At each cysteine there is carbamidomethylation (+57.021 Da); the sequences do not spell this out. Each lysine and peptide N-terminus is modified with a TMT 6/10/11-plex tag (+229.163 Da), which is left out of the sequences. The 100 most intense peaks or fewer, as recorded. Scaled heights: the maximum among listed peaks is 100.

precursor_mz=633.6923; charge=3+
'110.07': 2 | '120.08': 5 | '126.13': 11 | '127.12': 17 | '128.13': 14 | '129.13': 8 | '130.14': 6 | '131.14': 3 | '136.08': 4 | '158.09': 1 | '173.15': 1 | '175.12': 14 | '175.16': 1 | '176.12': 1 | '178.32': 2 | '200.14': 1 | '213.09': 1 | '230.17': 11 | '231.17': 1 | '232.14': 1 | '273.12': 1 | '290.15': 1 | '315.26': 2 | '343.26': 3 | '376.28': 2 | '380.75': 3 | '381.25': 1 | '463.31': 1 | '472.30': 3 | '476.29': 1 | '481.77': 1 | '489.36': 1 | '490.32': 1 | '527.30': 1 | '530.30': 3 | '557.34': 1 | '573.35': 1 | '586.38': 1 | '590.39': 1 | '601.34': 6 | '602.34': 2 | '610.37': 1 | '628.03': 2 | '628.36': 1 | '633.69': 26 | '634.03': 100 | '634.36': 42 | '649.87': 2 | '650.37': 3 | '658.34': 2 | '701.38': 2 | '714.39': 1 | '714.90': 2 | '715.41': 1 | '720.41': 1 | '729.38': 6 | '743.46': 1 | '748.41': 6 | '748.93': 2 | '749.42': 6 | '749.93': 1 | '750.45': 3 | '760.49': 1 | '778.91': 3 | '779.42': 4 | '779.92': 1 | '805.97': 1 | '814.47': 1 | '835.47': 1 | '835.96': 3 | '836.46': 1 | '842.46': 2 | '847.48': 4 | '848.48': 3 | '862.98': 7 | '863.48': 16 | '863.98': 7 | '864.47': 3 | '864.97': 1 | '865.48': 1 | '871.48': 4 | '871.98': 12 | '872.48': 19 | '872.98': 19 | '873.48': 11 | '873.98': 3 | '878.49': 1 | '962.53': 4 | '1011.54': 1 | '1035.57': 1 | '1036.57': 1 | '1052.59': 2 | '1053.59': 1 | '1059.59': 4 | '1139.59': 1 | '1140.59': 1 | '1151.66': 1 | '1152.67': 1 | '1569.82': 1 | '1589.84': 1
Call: IEEFVYEKLDR
Probability correct: 99%
Mods: only the fixed ones
Elemental formula: C82[13C]8H141N17[15N]2O25
Monoisotopic mass: 1898.0555 Da
Mass error: -0.2 ppm
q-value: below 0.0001
Protein match: Endophilin-B1 (SH3GLB1, Q9Y371)
Neutral mass: 1898.055 Da
Order not fixed by the main ion series: Y6-E7
Labelled peaks:
mz,ion
120.08,imm(F)
126.13,reporter
127.12,reporter
128.13,reporter
129.13,reporter
130.14,reporter
131.14,reporter
136.08,imm(Y)
158.09,y1-NH3
175.12,y1
176.12,y1 isotope
230.17,cleaved tag
231.17,cleaved tag isotope
273.12,y2-NH3
290.15,y2
315.26,a1
343.26,b1
380.75,y4 2+
381.25,y4 2+ isotope
472.30,b2
573.35,a3
586.38,internal KLD
601.34,b3
602.34,b3 isotope
628.03,p-NH3 3+
628.36,p-NH3 3+ isotope
633.69,p 3+
649.87,y8 2+
650.37,internal YEK
714.39,y9 2+
714.90,y9 2+ isotope
720.41,a4
743.46,y4-NH3
748.41,b4
748.93,b8 2+
760.49,y4
778.91,y10 2+
779.42,y10 2+ isotope
779.92,y10 2+ 2nd isotope
847.48,b5
848.48,b5 isotope
862.98,b10 2+
1035.57,y6-NH3
1036.57,y6-NH3 isotope
1052.59,y6
1053.59,y6 isotope
1139.59,b7
1140.59,b7 isotope
1151.66,y7
1152.67,y7 isotope

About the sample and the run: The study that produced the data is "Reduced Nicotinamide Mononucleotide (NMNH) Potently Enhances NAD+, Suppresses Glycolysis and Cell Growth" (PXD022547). Source organism: Homo sapiens. Sample details: material: cultured cells. Digestion enzyme: trypsin. Acquisition: HCD on Orbitrap Fusion Lumos.